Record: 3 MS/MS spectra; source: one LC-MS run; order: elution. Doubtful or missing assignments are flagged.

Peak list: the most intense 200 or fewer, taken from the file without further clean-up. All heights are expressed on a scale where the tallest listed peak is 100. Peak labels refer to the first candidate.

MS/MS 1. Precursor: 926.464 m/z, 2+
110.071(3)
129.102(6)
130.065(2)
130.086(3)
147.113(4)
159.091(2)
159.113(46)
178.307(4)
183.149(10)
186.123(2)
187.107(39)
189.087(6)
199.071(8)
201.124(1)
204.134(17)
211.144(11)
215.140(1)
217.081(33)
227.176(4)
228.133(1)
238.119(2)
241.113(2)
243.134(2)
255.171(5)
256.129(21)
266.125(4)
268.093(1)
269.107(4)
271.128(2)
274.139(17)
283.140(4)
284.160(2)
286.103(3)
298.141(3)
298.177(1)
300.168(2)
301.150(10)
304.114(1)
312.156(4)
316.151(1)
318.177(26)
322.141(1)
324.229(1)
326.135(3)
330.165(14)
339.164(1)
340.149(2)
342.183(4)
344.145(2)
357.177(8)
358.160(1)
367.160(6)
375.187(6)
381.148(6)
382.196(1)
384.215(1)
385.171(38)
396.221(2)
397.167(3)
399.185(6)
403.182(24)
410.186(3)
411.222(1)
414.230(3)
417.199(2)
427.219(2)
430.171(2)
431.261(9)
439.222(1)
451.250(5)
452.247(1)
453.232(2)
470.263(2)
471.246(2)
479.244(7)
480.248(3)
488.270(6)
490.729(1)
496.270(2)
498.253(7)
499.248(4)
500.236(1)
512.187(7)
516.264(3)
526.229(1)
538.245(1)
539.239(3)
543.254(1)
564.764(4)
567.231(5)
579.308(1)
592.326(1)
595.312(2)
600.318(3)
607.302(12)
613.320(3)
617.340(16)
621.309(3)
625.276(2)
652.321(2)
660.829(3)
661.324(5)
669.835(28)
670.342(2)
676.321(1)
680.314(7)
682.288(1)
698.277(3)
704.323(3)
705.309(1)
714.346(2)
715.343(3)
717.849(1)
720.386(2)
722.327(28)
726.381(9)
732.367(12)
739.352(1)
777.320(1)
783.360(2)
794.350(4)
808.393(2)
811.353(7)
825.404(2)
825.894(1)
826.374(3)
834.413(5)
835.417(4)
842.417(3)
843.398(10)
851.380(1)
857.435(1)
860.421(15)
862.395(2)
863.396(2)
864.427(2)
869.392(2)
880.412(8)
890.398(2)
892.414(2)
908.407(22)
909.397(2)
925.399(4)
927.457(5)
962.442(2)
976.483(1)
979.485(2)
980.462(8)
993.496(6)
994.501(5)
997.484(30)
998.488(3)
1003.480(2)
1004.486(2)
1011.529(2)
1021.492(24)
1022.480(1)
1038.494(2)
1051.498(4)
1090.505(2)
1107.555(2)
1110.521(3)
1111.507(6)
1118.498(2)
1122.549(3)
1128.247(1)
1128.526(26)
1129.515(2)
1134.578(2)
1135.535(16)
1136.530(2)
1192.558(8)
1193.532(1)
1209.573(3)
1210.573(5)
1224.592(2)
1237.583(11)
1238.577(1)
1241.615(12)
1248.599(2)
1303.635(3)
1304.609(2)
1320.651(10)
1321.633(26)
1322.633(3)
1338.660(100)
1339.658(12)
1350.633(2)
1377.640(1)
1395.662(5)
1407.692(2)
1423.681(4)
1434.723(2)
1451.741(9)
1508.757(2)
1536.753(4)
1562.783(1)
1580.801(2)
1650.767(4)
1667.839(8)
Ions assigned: nothing assigned
Possible peptides: none found

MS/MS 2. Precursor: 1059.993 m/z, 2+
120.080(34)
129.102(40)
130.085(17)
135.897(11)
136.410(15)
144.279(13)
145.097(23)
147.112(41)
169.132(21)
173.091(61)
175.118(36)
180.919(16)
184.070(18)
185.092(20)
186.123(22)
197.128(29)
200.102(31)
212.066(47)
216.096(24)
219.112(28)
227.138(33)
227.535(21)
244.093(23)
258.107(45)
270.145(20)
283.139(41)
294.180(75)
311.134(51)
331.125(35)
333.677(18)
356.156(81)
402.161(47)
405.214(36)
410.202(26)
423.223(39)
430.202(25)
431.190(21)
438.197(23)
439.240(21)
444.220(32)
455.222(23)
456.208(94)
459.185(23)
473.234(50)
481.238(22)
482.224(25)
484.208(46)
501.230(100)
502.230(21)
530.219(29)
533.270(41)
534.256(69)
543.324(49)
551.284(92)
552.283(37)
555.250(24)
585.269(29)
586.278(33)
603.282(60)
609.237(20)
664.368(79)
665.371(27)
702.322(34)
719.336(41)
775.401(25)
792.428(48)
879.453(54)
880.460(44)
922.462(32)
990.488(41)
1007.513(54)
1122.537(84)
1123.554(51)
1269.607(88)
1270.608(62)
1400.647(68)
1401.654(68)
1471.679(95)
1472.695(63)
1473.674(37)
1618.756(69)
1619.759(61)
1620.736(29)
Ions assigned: y1 at 147.112 | y2 at 294.180 | y3 at 423.223 | y4 at 551.284 | y5 at 664.368 | y6 at 792.428 | y7 at 879.453 | y8 at 1007.513 | y9 at 1122.537 | y10 at 1269.607 | y11 at 1400.647 | y12 at 1471.679 | y13 at 1618.756 | b2 at 173.091 | b4 at 402.161 | b5 at 501.230 | b7 at 719.336 | y1-H2O at 129.102 | y1-NH3 at 130.085 | y3-H2O at 405.214 | y4-H2O at 533.270 | y4-NH3 at 534.256 | y6-NH3 at 775.401 | y8-NH3 at 990.488 | b5-NH3 at 484.208 | a2 at 145.097 | a5 at 473.234 | internal-QS at 216.096 | internal-FA at 219.112 | internal-DQ at 244.093 | internal-QE at 258.107 | internal-TS[Formyl]N at 331.125 | internal-DQSQ at 459.185 | imm F at 120.080 | b5 isotope at 502.230 | y4 isotope at 552.283 | y5 isotope at 665.371 | y7 isotope at 880.460 | y10 isotope at 1270.608 | y11 isotope at 1401.654 | y13 isotope at 1619.759
Possible peptides:
  ATS[Formyl]NVFAMFDQSQIQEFK, probability 75%
  AT[Formyl]SNVFAMFDQSQIQEFK, probability 5%

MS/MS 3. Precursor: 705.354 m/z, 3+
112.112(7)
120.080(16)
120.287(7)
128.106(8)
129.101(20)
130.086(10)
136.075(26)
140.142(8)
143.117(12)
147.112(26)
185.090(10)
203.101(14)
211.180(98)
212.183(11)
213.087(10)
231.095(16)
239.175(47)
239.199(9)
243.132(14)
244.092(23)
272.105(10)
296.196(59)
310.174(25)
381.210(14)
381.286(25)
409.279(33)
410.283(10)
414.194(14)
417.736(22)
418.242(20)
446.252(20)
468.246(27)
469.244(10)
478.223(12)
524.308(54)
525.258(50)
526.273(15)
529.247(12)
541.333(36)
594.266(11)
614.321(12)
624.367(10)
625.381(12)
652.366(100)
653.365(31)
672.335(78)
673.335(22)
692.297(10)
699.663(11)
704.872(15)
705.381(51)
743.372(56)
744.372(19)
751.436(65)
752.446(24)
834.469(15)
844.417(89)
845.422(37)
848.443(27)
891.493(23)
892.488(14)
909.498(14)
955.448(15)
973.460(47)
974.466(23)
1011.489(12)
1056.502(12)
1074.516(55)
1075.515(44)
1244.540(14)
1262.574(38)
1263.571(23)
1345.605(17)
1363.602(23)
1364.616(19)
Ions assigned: y1 at 147.112 | y2 at 310.174 | y3 at 381.210 | y4 at 468.246 | y5 at 525.258 | y6 at 672.335 | y7 at 743.372 | y8 at 844.417 | y9 at 973.460 | y10 at 1074.516 | y12 at 1262.574 | y13 at 1363.602 | b2 at 239.175 | b3 at 296.196 | b4 at 409.279 | b5 at 524.308 | b6 at 652.366 | b7 at 751.436 | b9 at 909.498 | y1-H2O at 129.101 | y1-NH3 at 130.086 | y8-NH3(2+) at 414.194 | y9-H2O at 955.448 | y9-H2O(2+) at 478.223 | y10-H2O at 1056.502 | y10-NH3(2+) at 529.247 | y11-H2O(2+) at 594.266 | y12-H2O at 1244.540 | y13-H2O at 1345.605 | b8-H2O at 834.469 | b9-H2O at 891.493 | a1 at 112.112 | a2 at 211.180 | a4 at 381.286 | a6 at 624.367 | parent-NH3(3+) at 699.663 | internal-TE-CO at 203.101 | internal-TE-H2O at 213.087 | internal-TE at 231.095 | internal-DQ at 244.092 | imm F at 120.080 | imm Y at 136.075 | a2 isotope at 212.183 | b4 isotope at 410.283 | b6 isotope at 653.365 | y6 isotope at 673.335 | y7 isotope at 744.372 | b7 isotope at 752.446 | y8 isotope at 845.422 | y9 isotope at 974.466 | y10 isotope at 1075.515 | y12 isotope at 1263.571 | y13 isotope at 1364.616
Possible peptides:
  [Delta:H(2)C(2)]-IVGLDQVTGMTETAFGSAYK, probability 85%
Modified residues: an acetaldehyde adduct on the N-terminus

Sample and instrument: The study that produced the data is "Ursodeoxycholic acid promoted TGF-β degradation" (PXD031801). The material is from Mus musculus. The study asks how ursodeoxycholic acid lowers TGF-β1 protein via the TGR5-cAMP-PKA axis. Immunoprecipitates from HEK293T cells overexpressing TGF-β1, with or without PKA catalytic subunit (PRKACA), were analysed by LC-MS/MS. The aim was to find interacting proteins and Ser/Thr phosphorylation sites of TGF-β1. Proteins were proteolysed with trypsin. Fragmentation by HCD; spectra measured on Orbitrap Fusion Lumos.